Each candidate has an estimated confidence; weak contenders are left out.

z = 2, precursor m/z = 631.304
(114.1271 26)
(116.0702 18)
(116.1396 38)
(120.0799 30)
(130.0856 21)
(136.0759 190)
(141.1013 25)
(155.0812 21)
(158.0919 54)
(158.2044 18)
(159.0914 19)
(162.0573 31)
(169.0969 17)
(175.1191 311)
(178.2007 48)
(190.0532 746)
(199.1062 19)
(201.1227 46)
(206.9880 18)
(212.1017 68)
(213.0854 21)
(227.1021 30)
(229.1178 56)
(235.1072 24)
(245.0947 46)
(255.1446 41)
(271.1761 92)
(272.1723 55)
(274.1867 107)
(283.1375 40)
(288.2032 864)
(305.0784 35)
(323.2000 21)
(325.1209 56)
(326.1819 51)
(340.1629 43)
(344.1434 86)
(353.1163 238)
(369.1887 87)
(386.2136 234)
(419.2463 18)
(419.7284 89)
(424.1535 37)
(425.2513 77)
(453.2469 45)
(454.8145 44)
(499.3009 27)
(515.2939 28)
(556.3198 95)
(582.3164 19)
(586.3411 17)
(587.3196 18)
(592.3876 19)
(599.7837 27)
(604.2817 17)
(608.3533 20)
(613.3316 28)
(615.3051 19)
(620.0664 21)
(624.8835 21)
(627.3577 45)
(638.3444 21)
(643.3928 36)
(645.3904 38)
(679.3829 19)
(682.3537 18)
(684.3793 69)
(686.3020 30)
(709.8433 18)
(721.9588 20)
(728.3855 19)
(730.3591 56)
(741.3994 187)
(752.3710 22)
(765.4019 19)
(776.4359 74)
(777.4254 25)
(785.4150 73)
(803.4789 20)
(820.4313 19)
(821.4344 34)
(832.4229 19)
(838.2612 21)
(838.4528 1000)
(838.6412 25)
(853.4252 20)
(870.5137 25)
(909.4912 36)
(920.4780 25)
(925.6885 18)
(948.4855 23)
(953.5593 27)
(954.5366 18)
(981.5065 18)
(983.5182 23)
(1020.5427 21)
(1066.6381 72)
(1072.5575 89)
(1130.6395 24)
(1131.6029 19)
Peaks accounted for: {"y1": 175.12, "y4": 386.21, "y5": 499.30, "y6": 556.32, "y7": 627.36, "y8": 684.38, "y9": 741.40, "y10": 838.45, "y10^2": 419.73, "y11": 909.49, "y12": 1072.56, "b1": 190.05, "b2": 353.12, "b3": 424.15, "y1-NH3": 158.09, "y4-NH3": 369.19, "a1": 162.06, "a2": 325.12, "AP-CO internal": 141.10, "PG internal": 155.08, "AP internal": 169.10, "PGG internal": 212.10, "YA internal": 235.11, "APGG internal": 283.14, "PGGAG internal": 340.16, "PGGAGL internal": 453.25, "imm Y": 136.08}
Best hit: (+42.01)-M(+15.99)YAPGGAGLPGGR
Estimated confidence: 99%
Other contenders: none found
Calculated monoisotopic mass: 1260.5921 Da | Bond coverage: 10 of 12 | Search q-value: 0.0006 | Observed mass: 1260.593 Da | Residues the ladder does not order: P10-G12

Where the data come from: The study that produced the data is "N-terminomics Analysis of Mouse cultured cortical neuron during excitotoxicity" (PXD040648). The analysed material came from Mus musculus. Experimental condition: strain: C57BL/6; material: primary cortical neurons (embryonic, 7 days in vitro); medium: neurobasal medium with B27; extract: N-terminal peptide enrichment (TAILS); fraction: fraction 1. Digestion enzyme: trypsin. Spectra were recorded on LTQ Orbitrap using HCD fragmentation.